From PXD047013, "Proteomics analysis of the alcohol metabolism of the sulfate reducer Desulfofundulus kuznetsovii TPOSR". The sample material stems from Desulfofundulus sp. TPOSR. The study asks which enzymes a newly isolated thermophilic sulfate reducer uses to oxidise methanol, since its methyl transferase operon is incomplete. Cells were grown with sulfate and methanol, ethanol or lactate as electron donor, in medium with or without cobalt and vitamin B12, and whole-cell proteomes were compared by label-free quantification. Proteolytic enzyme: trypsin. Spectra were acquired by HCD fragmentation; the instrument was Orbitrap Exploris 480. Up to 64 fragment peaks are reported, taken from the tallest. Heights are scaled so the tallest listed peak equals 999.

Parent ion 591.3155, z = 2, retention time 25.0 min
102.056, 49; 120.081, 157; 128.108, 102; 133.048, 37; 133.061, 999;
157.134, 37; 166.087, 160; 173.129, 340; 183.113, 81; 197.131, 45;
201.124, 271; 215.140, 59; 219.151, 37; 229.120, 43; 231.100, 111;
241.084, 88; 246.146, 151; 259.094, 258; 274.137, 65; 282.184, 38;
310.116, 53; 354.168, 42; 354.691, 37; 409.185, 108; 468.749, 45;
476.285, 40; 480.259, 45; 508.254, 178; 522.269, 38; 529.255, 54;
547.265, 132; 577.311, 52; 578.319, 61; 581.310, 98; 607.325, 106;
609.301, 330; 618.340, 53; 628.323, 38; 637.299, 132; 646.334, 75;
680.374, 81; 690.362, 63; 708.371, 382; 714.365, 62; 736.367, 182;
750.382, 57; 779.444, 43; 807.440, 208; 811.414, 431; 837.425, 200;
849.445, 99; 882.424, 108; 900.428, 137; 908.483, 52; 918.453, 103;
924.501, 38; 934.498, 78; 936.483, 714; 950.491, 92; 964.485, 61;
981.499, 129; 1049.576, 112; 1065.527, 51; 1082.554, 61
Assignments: y(1) +N (133.061), y(2) +I (246.146), y(9) (981.499), y(10) +T (1082.554), b(2) +VT (201.124), b(6) (609.301), b(7) +V (708.371), b(7)^2 (354.691), b(8) +V (807.440), b(9) +E (936.483), b(9)^2 (468.749), b(10) +I (1049.576), y(2)-NH3 (229.120), y(7)-NH3 (750.382), y(9)-NH3 (964.485), y(10)-NH3 (1065.527), b(2)-H2O (183.113), b(3)-H2O (282.184), b(7)-H2O (690.362), a(2) (173.129), a(6) (581.310), a(7) (680.374), a(8) (779.444), a(9) (908.483), internal DGH (310.116), internal VDGH (409.185), immonium E (102.056)
Putative peptide: VTVDGHVVEIN (confident)
Matched intensity: 56% | Backbone bonds with an ion: 7 of 10 | Order taken from the database: V3-H6